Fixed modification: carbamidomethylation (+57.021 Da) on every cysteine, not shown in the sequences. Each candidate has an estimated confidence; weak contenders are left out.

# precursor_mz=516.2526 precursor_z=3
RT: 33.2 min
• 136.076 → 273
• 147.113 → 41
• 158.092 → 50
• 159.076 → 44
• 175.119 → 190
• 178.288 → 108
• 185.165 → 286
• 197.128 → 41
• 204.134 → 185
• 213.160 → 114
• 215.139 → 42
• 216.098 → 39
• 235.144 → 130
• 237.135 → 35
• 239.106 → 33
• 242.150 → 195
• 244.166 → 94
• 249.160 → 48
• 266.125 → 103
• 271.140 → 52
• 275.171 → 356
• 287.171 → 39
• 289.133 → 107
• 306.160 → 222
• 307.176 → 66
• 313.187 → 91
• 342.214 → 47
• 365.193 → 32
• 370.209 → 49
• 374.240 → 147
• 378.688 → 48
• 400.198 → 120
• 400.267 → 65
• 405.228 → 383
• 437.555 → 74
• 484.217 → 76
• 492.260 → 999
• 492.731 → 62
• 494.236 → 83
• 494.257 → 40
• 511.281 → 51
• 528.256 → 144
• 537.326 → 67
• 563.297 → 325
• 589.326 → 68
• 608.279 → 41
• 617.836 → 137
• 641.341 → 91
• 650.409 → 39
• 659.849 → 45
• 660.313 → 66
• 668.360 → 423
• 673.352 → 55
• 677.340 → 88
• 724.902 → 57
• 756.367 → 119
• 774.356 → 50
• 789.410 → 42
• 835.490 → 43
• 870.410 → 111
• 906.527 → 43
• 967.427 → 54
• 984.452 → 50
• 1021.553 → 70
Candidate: YVHQLDNNASVMR (99%)
Chemical formula: C65H103N21O21S
Precursor mass error: +0.1 ppm
Share of listed intensity explained: 57%
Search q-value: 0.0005
Protein's organism: Escherichia coli
Neutral mass: 1545.736 Da
Order taken from the database: Y1-H3
Ion assignments: 136.076 (Imm-Y) | 158.092 (y1-NH3) | 159.076 (AS internal) | 175.119 (y1) | 235.144 (a2) | 237.135 (VH internal) | 242.150 (QL internal) | 266.125 (HQ internal) | 289.133 (y2-NH3) | 306.160 (y2) | 365.193 (VHQ internal) | 378.688 (b6 2+) | 400.198 (b3) | 405.228 (y3) | 484.217 (b8-NH3 2+) | 492.260 (y4) | 492.731 (b8 2+) | 494.236 (HQLD internal) | 528.256 (b4) | 563.297 (y5) | 641.341 (b5) | 660.313 (y6-NH3) | 677.340 (y6) | 756.367 (b6) | 774.356 (y7-NH3) | 870.410 (b7) | 967.427 (b8-NH3) | 984.452 (b8)

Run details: The sample material stems from Escherichia coli. The digesting enzyme was trypsin. The instrument in this experiment was Orbitrap Fusion Lumos.